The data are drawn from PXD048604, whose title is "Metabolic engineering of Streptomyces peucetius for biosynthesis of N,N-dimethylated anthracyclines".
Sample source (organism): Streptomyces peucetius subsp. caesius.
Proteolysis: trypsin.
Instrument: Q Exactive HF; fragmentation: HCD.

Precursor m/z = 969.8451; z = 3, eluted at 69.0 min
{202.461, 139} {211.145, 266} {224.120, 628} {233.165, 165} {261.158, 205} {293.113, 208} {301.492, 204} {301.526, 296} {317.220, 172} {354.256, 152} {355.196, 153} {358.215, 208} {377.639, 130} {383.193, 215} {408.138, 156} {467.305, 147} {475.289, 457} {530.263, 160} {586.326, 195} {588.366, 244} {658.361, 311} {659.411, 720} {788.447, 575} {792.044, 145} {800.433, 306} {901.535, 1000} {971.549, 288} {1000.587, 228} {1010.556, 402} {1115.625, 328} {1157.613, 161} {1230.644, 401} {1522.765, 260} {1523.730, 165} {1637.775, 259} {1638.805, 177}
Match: AAKPVGEFPIFLDYEDDVLEALSAAVK
Probability: 99%
Mods: none; Calculated mass: 2906.4953 Da; Share of listed intensity explained: 67%; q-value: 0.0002; Precursor neutral mass: 2906.513 Da
Labelled peaks: int PI at 211.145; int IF-CO at 233.165; int IF at 261.158; int YE at 293.113; y3 at 317.220; int PVGE at 383.193; int DYE at 408.138; b5 at 467.305; y5 at 475.289; y6 at 588.366; y7 at 659.411; y8 at 788.447; b8 at 800.433; y9 at 901.535; y10 at 1000.587; b10 at 1010.556; y11 at 1115.625; b11 at 1157.613; y12 at 1230.644; y14 at 1522.765; y15 at 1637.775